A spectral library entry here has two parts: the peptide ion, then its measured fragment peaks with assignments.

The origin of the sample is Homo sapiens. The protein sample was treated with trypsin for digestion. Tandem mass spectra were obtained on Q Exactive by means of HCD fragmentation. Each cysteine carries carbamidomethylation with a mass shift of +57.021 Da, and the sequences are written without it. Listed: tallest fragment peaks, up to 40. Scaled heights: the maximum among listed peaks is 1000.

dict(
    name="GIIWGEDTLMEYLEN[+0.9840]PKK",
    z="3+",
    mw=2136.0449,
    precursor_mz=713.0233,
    mz_array=[104.053, 129.102, 130.065, 132.081, 136.075, 141.102, 143.118, 147.113, 159.092, 171.113, 187.071, 226.155, 239.175, 244.108, 272.175, 284.196, 300.170, 302.098, 372.260, 385.134, 403.145, 470.277, 471.151, 487.287, 488.176, 498.218, 616.328, 702.308, 729.413, 834.396, 892.475, 918.923, 927.434, 1003.505, 1021.518, 1152.558, 1265.645, 1366.692, 1481.714, 1667.785],
    intensity_array=[95, 189, 96, 78, 120, 294, 877, 120, 620, 430, 104, 312, 92, 109, 194, 223, 154, 88, 1000, 77, 103, 86, 76, 201, 105, 88, 238, 94, 310, 161, 530, 79, 179, 76, 491, 743, 266, 140, 121, 160],
    annotation=["imm M", "y1-H2O", "", "", "imm Y", "", "a2", "y1", "imm W", "b2", "internal-GE", "internal-PK", "", "internal-WG", "internal-IW-CO", "b3", "internal-IW", "internal-GED", "y3", "", "internal-GEDT", "b4", "", "y4", "internal-WGED", "", "y5", "", "y6", "y14(2+)", "y7", "y15-NH3(2+)", "y15(2+)", "y8-H2O", "y8", "y9", "y10", "y11", "y12", "y14"]
)
Certainty: firm

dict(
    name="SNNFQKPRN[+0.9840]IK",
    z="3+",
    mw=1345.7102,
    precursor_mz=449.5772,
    mz_array=[110.071, 115.050, 120.081, 129.102, 130.065, 130.086, 136.075, 147.112, 157.061, 159.091, 175.119, 185.055, 202.082, 234.123, 260.197, 262.119, 314.692, 369.188, 431.737, 432.177, 434.255, 440.250, 440.743, 497.281, 516.303, 535.753, 544.266, 564.810, 573.324, 610.366, 621.833, 625.340, 628.376, 630.341, 635.829, 655.367, 756.471, 772.408, 884.529, 886.450],
    intensity_array=[130, 360, 598, 1000, 128, 555, 140, 757, 462, 289, 184, 292, 588, 266, 816, 127, 154, 335, 176, 517, 194, 406, 568, 143, 326, 206, 295, 279, 481, 182, 133, 149, 885, 132, 153, 154, 327, 189, 195, 210],
    annotation=["", "", "imm F", "y1-H2O", "", "y1-NH3", "", "y1", "", "", "", "b2-NH3", "b2", "internal-NF-CO", "y2", "internal-NF", "y5(2+)", "internal-PRN[+0.9840]", "", "", "y7-NH3(2+)", "", "", "internal-KPRN[+0.9840]", "y8(2+)", "b9-NH3(2+)", "b9(2+)", "y9-NH3(2+)", "y9(2+)", "", "y10-NH3(2+)", "", "y5", "y10(2+)", "", "", "y6", "", "y7", ""]
)
Certainty: firm

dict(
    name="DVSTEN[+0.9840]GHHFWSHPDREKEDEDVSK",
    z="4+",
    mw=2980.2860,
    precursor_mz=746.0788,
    mz_array=[102.598, 110.071, 127.086, 129.102, 130.086, 142.086, 147.112, 169.097, 187.107, 215.102, 234.144, 302.134, 333.212, 515.254, 577.281, 617.798, 627.233, 692.552, 692.803, 714.322, 723.836, 764.296, 779.017, 792.366, 812.336, 817.361, 835.882, 845.356, 854.371, 860.375, 894.058, 905.386, 911.384, 917.064, 923.068, 928.922, 1002.451, 1070.984, 1217.995, 1267.529],
    intensity_array=[30, 36, 53, 66, 38, 50, 69, 31, 1000, 211, 119, 30, 85, 36, 46, 46, 34, 42, 55, 29, 90, 34, 67, 29, 35, 48, 46, 34, 48, 51, 103, 56, 34, 109, 445, 58, 76, 83, 66, 36],
    annotation=["", "imm H", "", "y1-H2O", "y1-NH3", "", "y1", "", "a2", "b2", "y2", "b3", "y3", "", "y5", "y10(2+)", "", "y23(4+)", "y23(4+) iso1", "y17(3+)", "y12(2+)", "", "y19(3+)", "y13(2+)", "", "y20(3+)", "y14(2+)", "b21(3+)", "", "y21(3+)", "y22(3+)", "", "", "", "y23(3+)", "y15(2+)", "y16(2+)", "y17(2+)", "", "b21(2+)"]
)
Certainty: good